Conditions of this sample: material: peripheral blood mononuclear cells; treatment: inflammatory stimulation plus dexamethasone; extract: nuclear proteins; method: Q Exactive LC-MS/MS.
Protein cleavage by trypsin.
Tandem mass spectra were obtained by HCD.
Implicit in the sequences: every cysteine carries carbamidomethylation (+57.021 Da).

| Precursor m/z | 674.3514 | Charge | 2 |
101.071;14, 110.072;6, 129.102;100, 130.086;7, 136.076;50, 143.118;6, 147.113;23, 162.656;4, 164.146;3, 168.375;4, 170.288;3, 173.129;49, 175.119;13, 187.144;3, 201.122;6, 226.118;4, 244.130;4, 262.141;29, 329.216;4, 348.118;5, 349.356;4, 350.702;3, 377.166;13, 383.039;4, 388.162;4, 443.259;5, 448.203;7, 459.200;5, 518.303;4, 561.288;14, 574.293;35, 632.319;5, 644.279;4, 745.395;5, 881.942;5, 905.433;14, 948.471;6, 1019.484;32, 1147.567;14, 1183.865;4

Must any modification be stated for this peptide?
No.

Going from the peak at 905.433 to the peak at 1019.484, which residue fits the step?
A gap of 114.051 fits asparagine (N), residue mass 114.043.

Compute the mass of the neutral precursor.
1346.688 Da, found by subtracting 1.00728 from the m/z and multiplying the difference by 2.

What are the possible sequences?
TVKNCLALADDK (confidence 99%)

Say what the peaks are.
129.102	y1-H2O
173.129	a2
574.293	y10(2+)
1019.484	y9
262.141	y2
147.113	y1
905.433	y8
561.288	y5
1147.567	y10
377.166	y3
448.203	y4
130.086	y1-NH3
201.122	b2
443.259	b4
745.395	y7
632.319	y6
459.200	internal NCLA
244.130	y2-H2O
388.162	internal NCL
329.216	b3

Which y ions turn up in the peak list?
y1, y2, y3, y4, y5, y6, y7, y8, y9 and y10.

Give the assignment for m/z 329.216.
The ion b3 gives the peak at m/z 329.216; it corresponds to the first 3 residues (TVK), charge 1+.

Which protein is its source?
Core histone macro-H2A.1 (MACROH2A1, O75367), residues 290 to 301.